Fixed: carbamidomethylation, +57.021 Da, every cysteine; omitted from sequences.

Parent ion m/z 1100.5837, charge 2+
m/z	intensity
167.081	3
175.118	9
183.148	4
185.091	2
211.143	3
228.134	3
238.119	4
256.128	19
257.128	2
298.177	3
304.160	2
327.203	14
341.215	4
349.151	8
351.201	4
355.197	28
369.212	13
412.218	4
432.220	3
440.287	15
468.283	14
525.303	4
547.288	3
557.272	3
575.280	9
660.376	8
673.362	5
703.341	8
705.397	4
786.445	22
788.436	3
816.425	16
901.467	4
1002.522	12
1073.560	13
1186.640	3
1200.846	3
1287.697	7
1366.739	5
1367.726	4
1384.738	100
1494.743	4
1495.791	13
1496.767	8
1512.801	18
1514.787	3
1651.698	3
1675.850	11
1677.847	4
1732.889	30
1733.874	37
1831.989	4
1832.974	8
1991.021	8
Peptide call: unidentified
Neutral mass: 2199.153 Da

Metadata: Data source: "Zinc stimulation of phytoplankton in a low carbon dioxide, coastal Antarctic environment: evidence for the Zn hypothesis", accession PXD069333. The sample: organism: marine phytoplankton community (marine metagenome); material: seawater particulate biomass on GFF filter; setting: coastal Antarctic surface ocean, shipboard incubation; treatment: unamended control. Digestion of the proteins employed trypsin. Instrument: Orbitrap Fusion.